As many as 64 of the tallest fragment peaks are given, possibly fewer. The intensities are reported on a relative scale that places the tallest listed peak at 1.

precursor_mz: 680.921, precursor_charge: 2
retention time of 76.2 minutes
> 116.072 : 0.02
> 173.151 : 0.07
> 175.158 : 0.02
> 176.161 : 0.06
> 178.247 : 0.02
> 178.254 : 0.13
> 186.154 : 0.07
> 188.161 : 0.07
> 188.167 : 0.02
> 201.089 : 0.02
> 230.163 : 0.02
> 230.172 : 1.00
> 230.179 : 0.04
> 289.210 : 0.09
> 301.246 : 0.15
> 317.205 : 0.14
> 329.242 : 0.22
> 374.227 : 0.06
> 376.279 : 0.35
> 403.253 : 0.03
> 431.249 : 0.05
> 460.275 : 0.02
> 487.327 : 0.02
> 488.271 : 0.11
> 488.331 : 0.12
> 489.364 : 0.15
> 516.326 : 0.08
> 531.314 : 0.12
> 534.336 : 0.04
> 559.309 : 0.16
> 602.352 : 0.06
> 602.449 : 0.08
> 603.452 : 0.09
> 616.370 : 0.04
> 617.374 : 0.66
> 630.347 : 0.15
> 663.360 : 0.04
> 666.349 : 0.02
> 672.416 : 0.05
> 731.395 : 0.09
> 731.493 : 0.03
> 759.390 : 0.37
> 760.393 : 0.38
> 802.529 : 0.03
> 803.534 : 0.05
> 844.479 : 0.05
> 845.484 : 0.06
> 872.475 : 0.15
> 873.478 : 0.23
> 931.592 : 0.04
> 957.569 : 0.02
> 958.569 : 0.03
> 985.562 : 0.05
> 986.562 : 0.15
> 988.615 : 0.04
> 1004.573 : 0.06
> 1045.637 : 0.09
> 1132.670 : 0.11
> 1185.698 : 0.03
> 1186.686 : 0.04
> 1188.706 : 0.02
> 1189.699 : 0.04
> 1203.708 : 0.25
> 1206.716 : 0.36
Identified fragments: 376.279 y1 +K[TMT6plex], 489.364 y2 +L, 602.449 y3 +L, 731.493 y4 +E, 802.529 y5 +A, 317.205 b1 +[TMT6plex]-S, 374.227 b2 +G, 431.249 b3 +G, 488.271 b4 +G, 559.309 b5 +A, 630.347 b6 +A, 759.390 b7 +E, 872.475 b8 +L, 985.562 b9 +L, 289.210 a1, 403.253 a3, 460.275 a4, 531.314 a5, 602.352 a6, 731.395 a7, 844.479 a8, 957.569 a9, 230.172 intact tag
Suggested sequence: [TMT6plex]-SGGGAAELLK[TMT6plex]
Confidence: almost certain
Modifications: a TMT 6/10/11-plex tag on the N-terminus and a TMT 6/10/11-plex tag on K10
Formula: C54[13C]8H107N13[15N]2O18
Monoisotopic mass: 1359.8128 Da
Explained intensity: 45%
Protein match: L-lactate permease (Dhaf_3391, B8G2Q9)
Protein's organism: Desulfitobacterium hafniense
Precursor neutral mass: 1359.827 Da
Peptide ends: one end was not made by the enzyme
Order not shown by the fragments: none

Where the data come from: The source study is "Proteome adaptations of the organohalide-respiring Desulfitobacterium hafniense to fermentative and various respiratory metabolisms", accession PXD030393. The sample originates from Desulfitobacterium hafniense DCB-2. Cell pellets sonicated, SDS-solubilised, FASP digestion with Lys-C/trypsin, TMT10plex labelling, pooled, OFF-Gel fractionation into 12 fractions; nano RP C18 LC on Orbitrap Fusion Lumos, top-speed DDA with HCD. The sample: strain: DCB-2; material: cells; extract: OFF-Gel peptide fraction; fraction: 06. The digestion used trypsin. Acquisition details: instrument Orbitrap Fusion Lumos, fragmentation HCD.